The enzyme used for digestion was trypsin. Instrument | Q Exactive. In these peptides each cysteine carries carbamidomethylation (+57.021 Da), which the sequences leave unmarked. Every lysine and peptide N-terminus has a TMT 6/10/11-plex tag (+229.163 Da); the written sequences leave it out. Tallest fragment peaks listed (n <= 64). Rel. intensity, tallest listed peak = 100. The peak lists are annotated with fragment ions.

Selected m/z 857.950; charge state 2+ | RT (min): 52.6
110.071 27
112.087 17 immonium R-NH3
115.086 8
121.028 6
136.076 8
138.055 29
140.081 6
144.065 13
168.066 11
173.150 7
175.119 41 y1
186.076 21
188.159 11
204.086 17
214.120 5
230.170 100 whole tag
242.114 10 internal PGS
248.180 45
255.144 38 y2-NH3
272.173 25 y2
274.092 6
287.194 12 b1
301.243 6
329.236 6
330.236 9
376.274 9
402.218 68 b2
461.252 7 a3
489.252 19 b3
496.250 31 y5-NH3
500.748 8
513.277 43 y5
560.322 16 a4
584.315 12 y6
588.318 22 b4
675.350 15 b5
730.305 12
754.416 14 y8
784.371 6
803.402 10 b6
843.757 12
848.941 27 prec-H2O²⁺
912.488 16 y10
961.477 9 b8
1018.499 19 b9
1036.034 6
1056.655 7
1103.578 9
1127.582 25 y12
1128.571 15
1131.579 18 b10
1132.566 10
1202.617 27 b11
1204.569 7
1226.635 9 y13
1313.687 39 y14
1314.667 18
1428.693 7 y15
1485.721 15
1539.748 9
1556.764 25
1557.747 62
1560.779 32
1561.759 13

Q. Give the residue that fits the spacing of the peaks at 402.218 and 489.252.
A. The difference is 87.034, which corresponds to serine (S), residue mass 87.032.

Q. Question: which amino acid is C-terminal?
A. Arginine [R].

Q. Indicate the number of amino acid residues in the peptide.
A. It has 16 residues.

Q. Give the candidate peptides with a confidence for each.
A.
- GDSVSQGTGLAPGSPR | 99%

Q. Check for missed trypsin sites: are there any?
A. Zero missed sites.

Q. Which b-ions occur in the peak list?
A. b1, b2, b3, b4, b5, b6, b8, b9, b10 and b11.